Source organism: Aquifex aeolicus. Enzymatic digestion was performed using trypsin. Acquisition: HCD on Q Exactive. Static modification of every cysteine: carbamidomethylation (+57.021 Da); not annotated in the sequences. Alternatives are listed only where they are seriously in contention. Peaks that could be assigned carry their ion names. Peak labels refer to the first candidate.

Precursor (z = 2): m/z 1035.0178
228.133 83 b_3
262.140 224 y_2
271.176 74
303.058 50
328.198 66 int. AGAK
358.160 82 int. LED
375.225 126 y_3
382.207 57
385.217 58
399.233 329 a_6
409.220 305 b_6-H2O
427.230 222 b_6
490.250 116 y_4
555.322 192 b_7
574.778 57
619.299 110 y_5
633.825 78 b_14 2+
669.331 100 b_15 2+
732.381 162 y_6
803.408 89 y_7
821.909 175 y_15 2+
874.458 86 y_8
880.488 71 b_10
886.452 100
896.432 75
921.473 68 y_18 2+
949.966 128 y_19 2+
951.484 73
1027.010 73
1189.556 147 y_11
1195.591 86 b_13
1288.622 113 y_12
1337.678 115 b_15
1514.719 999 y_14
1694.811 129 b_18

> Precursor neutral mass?
With 1.00728 as the proton mass, (m/z − 1.00728) × 2 = 2068.021 Da.

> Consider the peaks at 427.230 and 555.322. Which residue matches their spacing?
The separation is 128.092, consistent with lysine (K) at residue mass 128.095.

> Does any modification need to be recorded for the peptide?
No.

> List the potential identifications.
1) GLGAGAKPEVGEEAALEDIDK (highly likely)

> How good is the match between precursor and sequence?
Calc. m/z 1035.0235, error -5.5 ppm.

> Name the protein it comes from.
Cell division protein FtsZ (ftsZ, O66809), residues 64 to 84.